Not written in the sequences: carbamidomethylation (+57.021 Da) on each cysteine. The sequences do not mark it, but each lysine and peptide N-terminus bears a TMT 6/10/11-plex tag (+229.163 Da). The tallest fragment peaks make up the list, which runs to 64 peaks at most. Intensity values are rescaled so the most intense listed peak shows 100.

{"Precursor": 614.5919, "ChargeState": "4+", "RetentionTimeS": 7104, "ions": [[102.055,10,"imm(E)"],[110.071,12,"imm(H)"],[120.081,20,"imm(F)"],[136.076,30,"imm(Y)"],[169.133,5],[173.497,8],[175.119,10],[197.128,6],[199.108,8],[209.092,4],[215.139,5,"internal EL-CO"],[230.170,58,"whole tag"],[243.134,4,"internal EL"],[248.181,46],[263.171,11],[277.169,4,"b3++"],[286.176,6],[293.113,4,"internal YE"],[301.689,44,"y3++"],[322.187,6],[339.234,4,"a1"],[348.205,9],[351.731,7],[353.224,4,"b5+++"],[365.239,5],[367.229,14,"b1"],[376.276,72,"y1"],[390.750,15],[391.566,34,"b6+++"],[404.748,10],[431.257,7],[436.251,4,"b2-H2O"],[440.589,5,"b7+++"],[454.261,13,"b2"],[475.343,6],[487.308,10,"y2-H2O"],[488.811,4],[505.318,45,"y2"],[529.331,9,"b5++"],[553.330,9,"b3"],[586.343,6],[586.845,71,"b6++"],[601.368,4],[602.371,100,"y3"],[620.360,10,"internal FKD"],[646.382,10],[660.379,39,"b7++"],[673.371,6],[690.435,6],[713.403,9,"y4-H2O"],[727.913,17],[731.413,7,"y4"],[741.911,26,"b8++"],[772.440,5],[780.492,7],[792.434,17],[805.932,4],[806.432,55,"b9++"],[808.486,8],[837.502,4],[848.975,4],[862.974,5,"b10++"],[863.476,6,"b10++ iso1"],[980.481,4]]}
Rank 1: HSVFKDFYELEPEK
Confidence in the match: 0.99
PTMs: only the fixed ones | Precursor error: -0.8 ppm | Bonds covered: 12 of 13 | Observed mass: 2454.338 Da

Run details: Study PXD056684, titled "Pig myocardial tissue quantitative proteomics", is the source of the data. Sample organism: Sus scrofa domesticus. Protein digestion was performed with trypsin. Instrument: Orbitrap Fusion; fragmentation: HCD.